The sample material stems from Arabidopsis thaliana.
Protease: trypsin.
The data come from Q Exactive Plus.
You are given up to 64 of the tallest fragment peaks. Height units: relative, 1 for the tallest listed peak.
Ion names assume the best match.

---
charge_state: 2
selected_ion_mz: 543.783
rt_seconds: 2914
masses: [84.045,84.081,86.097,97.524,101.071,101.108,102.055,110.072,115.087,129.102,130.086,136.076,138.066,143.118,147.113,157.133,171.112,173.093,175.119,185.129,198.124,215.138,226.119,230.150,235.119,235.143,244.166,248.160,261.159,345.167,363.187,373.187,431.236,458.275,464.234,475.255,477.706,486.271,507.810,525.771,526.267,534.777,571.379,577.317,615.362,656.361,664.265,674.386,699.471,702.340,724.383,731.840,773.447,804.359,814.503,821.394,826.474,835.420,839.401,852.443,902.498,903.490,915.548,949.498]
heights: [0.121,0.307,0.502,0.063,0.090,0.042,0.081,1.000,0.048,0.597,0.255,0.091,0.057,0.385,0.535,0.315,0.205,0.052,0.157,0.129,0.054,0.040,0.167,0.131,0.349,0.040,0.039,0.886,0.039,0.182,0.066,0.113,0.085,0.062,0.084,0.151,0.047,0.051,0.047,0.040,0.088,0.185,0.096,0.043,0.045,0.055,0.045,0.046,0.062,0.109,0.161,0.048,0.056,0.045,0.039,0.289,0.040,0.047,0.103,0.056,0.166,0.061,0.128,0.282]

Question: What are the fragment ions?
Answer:
y_1 +K	147.113
y_2 +T	248.160
y_3 +D	363.187
y_4 +T	464.234
y_5 +L	577.317
y_7 +QF	852.443
y_8 +P	949.498
y_8^2+	475.255
b_2 +HP	235.119
b_6	724.383
b_7 +D	839.401
y_1-18	129.102
y_1-17	130.086
y_2-18	230.150
y_7-17	835.420
b_3-18	345.167
b_7-18	821.394
parent-18^2+	534.777
int(PQ-28)	198.124
int(LT)	215.138
int(PQ)	226.119
int(FL)	261.159
int(PQF)	373.187
int(PQFL)	486.271
Q-17 immonium	84.045
K-17 immonium	84.081
L/I immonium	86.097
Q immonium	101.071
K immonium	101.108
H immonium	110.072

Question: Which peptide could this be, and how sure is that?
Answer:
1. HPQFLTDTK [0.99]

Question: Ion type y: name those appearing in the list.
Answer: y1, y2, y3, y4, y5, y7 and y8.

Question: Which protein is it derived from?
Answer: Probable protein phosphatase 2C 76 (At5g53140, Q94AT1), residues 159 to 167; it is shared, with other genes numbering 2.

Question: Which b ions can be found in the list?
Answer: b2, b6 and b7.

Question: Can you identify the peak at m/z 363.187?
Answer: The peak at m/z 363.187 comes from y_3, that is, the last 3 residues (DTK), charge 1+.